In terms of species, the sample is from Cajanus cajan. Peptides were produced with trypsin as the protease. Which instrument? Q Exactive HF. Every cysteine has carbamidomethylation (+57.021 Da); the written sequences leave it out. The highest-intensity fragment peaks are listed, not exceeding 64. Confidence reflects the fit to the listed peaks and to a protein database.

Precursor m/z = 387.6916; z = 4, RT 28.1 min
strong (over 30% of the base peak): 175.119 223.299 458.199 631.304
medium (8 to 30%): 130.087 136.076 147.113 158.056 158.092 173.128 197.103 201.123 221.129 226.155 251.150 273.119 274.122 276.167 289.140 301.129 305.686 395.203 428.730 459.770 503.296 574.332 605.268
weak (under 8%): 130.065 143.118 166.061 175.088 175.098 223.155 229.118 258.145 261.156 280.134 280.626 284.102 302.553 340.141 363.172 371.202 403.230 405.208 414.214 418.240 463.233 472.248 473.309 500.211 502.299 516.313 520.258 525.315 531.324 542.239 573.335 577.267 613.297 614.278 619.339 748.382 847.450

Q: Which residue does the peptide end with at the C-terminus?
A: Arginine, written R.

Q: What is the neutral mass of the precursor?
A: (m/z − 1.00728) × 4 = 1546.737 Da.

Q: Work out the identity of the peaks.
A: y1 at 175.12, y2 at 276.17, y3 at 405.21, y5 at 631.30, y7^2+ at 428.73, y8^2+ at 472.25, b4 at 458.20, b5 at 605.27, y1-NH3 at 158.09, y5-H2O at 613.30, y5-NH3 at 614.28, y6-H2O^2+ at 371.20, b2-NH3 at 197.10

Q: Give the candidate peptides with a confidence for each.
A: GREDFSPKPEETR
Posterior probability: 99%
Close rivals: none close

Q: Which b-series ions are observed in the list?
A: b4 and b5.

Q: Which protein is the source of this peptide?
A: Uncharacterized protein (KK1_004254, A0A151ST65), residues 283 to 295.

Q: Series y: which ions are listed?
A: y1, y2, y3, y5, y7 and y8.

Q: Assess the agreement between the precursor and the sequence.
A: Using the theoretical m/z of 387.6917, one obtains an error of -0.2 ppm.